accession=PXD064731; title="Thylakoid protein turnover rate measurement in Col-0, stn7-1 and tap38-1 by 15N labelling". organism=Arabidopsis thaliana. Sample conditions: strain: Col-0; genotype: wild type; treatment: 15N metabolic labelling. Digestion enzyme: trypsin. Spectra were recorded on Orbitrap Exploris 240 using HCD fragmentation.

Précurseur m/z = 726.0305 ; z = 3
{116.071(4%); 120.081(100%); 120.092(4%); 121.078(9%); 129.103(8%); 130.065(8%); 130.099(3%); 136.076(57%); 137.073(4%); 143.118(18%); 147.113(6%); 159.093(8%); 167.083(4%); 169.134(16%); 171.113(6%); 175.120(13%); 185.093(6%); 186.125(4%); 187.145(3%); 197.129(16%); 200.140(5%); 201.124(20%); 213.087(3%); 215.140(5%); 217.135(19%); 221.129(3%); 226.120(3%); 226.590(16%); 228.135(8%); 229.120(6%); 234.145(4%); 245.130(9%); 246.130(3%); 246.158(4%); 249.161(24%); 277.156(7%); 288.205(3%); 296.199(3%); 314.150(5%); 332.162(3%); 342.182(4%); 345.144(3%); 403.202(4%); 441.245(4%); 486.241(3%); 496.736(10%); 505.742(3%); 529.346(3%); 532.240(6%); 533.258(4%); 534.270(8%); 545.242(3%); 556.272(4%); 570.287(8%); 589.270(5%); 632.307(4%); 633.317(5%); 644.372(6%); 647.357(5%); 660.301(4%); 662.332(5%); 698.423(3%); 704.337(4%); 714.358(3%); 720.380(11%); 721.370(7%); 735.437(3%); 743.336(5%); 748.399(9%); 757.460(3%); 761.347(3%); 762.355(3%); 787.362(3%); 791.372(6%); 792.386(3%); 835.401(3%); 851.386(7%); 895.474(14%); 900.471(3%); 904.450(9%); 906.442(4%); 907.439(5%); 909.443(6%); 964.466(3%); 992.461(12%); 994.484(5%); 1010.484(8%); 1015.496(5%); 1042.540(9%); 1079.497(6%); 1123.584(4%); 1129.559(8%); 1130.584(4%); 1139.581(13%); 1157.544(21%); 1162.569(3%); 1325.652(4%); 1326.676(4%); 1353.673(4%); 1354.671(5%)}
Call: LYPSFAEGATPFFTLNWSK (confidence 0.98)
PTMs: none
Monoisotopic mass: 2175.0677 Da
Bond coverage: 9 of 18
Neutral mass: 2175.070 Da
Order not fixed by the main ion series: L1-Y2, P3-T10, N16-W17
Peaks accounted for: imm(F) (120.081), imm(Y) (136.076), a_2 (249.161), y_7 (895.474), y_9 (1139.581), internal-PFFTLN (720.380), y_6 (748.399), y_8 (1042.540), y_4 (534.270), imm(W) (159.093), y_9(2+) (570.287), y_1-H2O (129.103), b_2 (277.156), y_1 (147.113), internal-PSFAE (532.240), y_5 (647.357), internal-PSF-H2O (314.150), y_3-NH3 (403.202), y_2 (234.145), internal-PSF (332.162)